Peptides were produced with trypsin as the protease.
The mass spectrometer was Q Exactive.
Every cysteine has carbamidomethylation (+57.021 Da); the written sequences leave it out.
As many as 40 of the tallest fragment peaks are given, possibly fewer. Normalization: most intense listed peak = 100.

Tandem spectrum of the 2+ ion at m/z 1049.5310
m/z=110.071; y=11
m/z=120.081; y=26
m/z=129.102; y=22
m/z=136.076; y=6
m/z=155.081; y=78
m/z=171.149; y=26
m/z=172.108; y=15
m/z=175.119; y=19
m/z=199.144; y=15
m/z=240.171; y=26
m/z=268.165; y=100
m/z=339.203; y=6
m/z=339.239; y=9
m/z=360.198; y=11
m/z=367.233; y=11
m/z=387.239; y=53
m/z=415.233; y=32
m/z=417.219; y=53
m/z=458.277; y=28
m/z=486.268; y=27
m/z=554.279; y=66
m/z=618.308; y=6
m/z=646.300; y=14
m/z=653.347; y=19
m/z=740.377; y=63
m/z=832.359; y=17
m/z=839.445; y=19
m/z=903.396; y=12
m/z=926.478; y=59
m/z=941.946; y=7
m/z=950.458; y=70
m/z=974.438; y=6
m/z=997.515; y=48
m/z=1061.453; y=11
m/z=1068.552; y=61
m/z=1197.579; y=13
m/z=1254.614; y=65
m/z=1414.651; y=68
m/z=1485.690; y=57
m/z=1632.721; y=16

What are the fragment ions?
- 175.12: y1 +R
- 360.20: y3 +AN
- 417.22: y4 +G
- 554.28: y5 +H
- 653.35: y6 +V
- 740.38: y7 +S
- 839.45: y8 +V
- 926.48: y9 +S
- 997.52: y10 +A
- 1068.55: y11 +A
- 1254.61: y13 +GE
- 1414.65: y14 +C
- 1485.69: y15 +A
- 950.46: y19(2+)
- 199.14: b2 +VV
- 941.95: y19-17(2+)
- 171.15: a2
- 155.08: internal PG
- 268.17: internal PGL
- 367.23: internal VPGL
- 415.23: internal PGLF
- 486.27: internal PGLFA
- 646.30: internal PGLFAC
- 110.07: immonium H
- 120.08: immonium F

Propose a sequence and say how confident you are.
VVPGLFACGEAASVSVHGANR [very strong, 99%]

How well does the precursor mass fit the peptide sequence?
The calculated m/z comes out at 1049.5286, for an error of +2.3 ppm.

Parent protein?
Succinate dehydrogenase [ubiquinone] flavoprotein subunit, mitochondrial (tca-12, A7UWT5), residues 432 to 452.

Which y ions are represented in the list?
y1, y3, y4, y5, y6, y7, y8, y9, y10, y11, y13, y14, y15 and y19.

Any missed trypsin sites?
None were missed.